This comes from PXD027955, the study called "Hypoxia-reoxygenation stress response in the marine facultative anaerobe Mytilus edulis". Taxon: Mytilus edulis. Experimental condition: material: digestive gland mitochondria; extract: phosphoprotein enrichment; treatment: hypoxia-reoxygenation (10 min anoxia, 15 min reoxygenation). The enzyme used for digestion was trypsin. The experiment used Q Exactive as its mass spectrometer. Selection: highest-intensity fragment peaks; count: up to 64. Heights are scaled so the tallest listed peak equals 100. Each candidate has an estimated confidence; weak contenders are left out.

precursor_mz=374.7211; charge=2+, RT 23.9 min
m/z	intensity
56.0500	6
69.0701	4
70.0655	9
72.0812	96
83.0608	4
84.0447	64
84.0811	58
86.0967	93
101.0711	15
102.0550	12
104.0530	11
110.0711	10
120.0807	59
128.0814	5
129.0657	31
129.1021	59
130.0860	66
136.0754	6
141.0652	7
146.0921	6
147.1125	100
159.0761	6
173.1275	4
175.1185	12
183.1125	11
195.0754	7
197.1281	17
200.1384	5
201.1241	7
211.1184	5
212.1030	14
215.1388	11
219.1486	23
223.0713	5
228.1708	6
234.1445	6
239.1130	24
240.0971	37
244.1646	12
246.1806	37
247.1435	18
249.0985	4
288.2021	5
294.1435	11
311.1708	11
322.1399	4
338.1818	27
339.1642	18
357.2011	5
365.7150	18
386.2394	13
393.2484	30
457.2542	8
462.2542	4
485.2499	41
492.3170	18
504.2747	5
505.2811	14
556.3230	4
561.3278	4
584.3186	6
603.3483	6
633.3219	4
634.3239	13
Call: AGQVVFK 75%; alternatively AGQVFVK 15%
Two adjacent residues could be the other way round.
Observed mass: 747.428 Da
Fragment annotation for the leading candidate: 72.0812 Imm-V; 84.0447 Imm-Q-NH3; 84.0811 Imm-K-NH3; 101.0711 a2; 120.0807 Imm-F; 129.0657 b2; 129.1021 y1-H2O; 130.0860 y1-NH3; 147.1125 y1; 219.1486 internal-VF-CO; 239.1130 b3-H2O; 240.0971 b3-NH3; 247.1435 internal-VF; 338.1818 b4-H2O; 339.1642 b4-NH3; 365.7150 prec-H2O 2+; 393.2484 y3; 492.3170 y4; 584.3186 b6-H2O; 603.3483 y5-NH3